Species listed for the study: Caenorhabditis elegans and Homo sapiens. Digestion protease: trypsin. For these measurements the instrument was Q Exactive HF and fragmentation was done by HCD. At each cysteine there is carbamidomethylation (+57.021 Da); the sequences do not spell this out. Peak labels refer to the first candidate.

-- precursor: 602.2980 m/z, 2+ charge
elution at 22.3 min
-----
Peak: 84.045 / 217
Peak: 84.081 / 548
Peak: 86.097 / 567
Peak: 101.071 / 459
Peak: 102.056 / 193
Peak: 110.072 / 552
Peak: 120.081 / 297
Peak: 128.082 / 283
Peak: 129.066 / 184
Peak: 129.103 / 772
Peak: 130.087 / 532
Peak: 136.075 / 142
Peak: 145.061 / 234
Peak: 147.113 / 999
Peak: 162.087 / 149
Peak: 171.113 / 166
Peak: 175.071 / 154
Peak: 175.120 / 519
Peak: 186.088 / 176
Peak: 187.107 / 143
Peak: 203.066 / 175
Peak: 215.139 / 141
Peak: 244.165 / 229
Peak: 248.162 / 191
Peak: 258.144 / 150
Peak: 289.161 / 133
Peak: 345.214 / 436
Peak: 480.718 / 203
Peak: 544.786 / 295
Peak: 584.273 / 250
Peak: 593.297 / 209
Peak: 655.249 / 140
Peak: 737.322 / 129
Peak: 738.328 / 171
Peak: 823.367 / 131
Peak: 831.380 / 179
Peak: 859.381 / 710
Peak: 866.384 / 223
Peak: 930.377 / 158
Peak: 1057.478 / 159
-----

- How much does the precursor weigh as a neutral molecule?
  Take the m/z, subtract 1.00728, multiply what remains by 2, and you get 1202.581 Da.

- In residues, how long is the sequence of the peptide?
  10 amino acid residues.

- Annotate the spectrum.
  147.113 y1 +K, 248.162 y2 +T, 345.214 y3 +P, 544.786 y9 2+, 203.066 b2 +DS, 859.381 b7, 1057.478 b9 +PT, 129.103 y1-H2O, 130.087 y1-NH3, 584.273 b5-NH3, 175.071 a2, 831.380 a7, 593.297 precursor-H2O 2+, 84.045 Imm-E-H2O, 84.081 Imm-K-NH3, 86.097 Imm-L/I, 102.056 Imm-E

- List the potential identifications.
  DSLEREEPTK
Probability: 0.99

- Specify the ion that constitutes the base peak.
  The peak at m/z 147.113 comes from y1, that is, the last residue (K), charge 1+.